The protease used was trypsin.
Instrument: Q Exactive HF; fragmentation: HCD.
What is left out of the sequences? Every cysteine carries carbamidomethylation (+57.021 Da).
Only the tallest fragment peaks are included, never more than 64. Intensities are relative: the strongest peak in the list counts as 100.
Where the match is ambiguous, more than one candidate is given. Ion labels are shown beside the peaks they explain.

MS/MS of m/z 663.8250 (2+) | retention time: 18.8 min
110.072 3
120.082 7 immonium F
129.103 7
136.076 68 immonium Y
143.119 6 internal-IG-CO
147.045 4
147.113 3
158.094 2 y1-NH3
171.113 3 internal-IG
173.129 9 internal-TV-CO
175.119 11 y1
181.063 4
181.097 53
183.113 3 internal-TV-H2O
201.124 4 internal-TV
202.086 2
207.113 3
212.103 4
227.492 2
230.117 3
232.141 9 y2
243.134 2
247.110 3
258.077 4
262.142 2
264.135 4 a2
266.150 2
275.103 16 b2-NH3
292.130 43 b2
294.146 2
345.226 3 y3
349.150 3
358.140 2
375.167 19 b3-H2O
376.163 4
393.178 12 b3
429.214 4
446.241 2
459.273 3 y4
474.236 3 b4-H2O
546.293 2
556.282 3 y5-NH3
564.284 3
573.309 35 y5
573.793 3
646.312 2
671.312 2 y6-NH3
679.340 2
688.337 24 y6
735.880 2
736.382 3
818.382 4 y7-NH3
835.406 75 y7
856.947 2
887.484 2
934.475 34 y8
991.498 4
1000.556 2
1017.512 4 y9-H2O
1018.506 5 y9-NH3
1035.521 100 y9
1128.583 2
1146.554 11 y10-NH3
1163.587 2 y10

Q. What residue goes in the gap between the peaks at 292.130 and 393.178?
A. Observed 101.048, residue mass 101.048, matched to threonine (T).

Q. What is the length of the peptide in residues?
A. It contains 11 residues.

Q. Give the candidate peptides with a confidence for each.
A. YQTVFDNNIGR
Probability correct: 99%
Other contenders: n/a